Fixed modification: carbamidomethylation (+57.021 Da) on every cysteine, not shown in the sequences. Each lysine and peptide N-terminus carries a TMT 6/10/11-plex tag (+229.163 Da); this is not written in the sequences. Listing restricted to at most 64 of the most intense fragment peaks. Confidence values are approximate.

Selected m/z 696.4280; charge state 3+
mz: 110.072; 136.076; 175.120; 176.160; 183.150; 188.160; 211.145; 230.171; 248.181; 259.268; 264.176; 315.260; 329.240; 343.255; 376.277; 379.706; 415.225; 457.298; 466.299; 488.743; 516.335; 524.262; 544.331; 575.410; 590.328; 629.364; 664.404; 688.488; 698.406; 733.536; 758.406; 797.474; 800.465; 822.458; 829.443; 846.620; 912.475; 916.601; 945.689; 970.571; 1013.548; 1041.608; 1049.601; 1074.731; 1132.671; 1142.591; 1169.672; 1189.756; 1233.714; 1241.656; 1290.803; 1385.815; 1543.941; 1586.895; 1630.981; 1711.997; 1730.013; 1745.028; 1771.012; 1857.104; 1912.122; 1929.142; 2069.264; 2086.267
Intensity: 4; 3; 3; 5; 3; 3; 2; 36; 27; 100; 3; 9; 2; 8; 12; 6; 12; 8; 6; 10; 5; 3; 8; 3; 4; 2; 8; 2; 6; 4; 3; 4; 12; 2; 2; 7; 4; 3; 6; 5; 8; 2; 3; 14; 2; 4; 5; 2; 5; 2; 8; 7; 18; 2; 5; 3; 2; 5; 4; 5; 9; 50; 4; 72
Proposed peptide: INSPGVTDEVLKK
Estimated probability: 0.50
Could also be: LNSPGVTDEVLKK (confidence 0.50)
Observed mass: 2086.262 Da
Peak annotations, assuming the first:
230.171  cleaved tag
1543.941  y10
1074.731  y5
376.277  y1
315.260  a1
343.255  b1
1290.803  y7
544.331  b3
457.298  b2
1013.548  b8
846.620  y3
945.689  y4
698.406  b5
516.335  a3
1745.028  y12
1630.981  y11
733.536  y2
1142.591  b9
797.474  b6
1711.997  b12
1189.756  y6
1241.656  b10
Further peaks fit a co-eluting peptide: VHYEAM[Oxidation]AAGLPIITSNR, charge 3, m/z 696.71; its peaks: y1 175.120, b2 466.299, y5 590.328, b3 629.364, b4 758.406, y7 800.465, b5 829.443, y9 970.571, y10 1041.608

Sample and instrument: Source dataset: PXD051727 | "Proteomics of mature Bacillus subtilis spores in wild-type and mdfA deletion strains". Source organism: Bacillus subtilis PY79. The sample: strain: PY79; material: mature spores; extract: high pH reversed-phase peptide fraction; fraction: 5. The digestion used trypsin. Instrument of acquisition: Orbitrap Fusion.